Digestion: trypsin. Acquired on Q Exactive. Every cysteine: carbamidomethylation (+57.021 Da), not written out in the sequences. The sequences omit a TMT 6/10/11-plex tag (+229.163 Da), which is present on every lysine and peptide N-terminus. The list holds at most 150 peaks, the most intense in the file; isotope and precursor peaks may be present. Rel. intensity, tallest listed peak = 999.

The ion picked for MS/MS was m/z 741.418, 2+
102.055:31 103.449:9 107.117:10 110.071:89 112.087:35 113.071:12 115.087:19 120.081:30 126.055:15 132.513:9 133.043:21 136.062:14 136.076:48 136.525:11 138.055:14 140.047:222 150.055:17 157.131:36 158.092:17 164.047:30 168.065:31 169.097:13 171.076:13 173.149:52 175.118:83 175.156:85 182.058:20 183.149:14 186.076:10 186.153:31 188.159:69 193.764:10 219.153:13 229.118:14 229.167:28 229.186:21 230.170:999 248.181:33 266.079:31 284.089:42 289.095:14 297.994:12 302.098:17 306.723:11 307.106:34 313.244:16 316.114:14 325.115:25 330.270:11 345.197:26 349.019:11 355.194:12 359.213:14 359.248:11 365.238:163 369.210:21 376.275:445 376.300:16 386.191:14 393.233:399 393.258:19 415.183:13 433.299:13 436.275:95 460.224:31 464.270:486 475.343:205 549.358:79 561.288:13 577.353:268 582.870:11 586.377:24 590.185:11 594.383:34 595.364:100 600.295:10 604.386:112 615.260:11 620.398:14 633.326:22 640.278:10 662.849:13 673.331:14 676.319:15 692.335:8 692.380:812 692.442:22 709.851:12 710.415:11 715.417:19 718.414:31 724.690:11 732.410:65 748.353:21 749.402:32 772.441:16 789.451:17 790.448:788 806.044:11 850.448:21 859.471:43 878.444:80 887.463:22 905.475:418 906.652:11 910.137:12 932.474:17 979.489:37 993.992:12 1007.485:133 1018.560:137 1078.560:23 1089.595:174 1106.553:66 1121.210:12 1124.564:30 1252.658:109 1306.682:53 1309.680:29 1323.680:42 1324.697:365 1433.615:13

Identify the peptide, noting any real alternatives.
YALN[+0.9840]GEEVK
Posterior probability: 99%

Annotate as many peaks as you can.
[(230.170, "intact tag"), (692.380, "b4"), (790.448, "y5"), (464.270, "b2"), (376.275, "y1"), (905.475, "y6"), (393.233, "b1"), (577.353, "b3"), (475.343, "y2"), (1089.595, "y8"), (365.238, "a1"), (1018.560, "y7"), (1007.485, "b7"), (604.386, "y3"), (436.275, "a2"), (878.444, "b6"), (549.358, "a3"), (1106.553, "b8"), (732.410, "parent-18^2"), (136.076, "immonium Y"), (284.089, "internal N[+0.9840]GE-18"), (979.489, "a7"), (749.402, "b5"), (102.055, "immonium E"), (586.377, "y3-18"), (1078.560, "a8"), (887.463, "y6-18"), (850.448, "a6"), (715.417, "y4-18"), (302.098, "internal N[+0.9840]GE"), (772.441, "y5-18"), (316.114, "internal GEE"), (229.118, "internal LN[+0.9840]"), (415.183, "internal LN[+0.9840]GE"), (359.248, "y1-17")]

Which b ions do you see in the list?
b1, b2, b3, b4, b5, b6, b7 and b8.

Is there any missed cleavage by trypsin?
Zero.

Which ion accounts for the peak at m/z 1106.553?
At m/z 1106.553 the ion is b8, which denotes the first 8 residues (YALNGEEV), charge 1+.